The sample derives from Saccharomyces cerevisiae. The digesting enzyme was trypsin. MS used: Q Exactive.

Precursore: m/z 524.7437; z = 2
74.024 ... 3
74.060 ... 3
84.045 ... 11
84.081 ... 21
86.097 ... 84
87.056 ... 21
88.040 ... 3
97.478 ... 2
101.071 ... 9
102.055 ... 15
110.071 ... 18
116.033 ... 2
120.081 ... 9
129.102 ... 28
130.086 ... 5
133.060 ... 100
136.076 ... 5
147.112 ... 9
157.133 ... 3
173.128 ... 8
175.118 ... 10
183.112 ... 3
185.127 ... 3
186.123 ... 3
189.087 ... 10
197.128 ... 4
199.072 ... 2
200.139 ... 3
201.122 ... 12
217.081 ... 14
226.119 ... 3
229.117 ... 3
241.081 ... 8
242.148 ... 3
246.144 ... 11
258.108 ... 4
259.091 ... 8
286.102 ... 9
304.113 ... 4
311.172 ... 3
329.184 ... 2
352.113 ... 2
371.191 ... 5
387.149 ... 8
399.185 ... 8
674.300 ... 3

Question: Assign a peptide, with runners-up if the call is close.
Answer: SESLQEEIN (firm)

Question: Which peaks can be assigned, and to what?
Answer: y(1) (133.06); L/I immonium (86.10); N immonium (87.06); E immonium (102.06); b(2) (217.08); internal SL (201.12); E-H2O immonium (84.05); y(2) (246.14); a(2) (189.09); Q immonium (101.07); b(3)-H2O (286.10); b(4)-H2O (399.19); internal SL-CO (173.13); internal EE (259.09); internal EE-H2O (241.08); internal QEE (387.15); internal LQE (371.19); b(3) (304.11); internal QE (258.11); y(2)-NH3 (229.12); internal SL-H2O (183.11); b(6) (674.30); internal SLQ-H2O (311.17); internal LQ (242.15); b(2)-H2O (199.07); internal SLQ (329.18); y(1)-NH3 (116.03)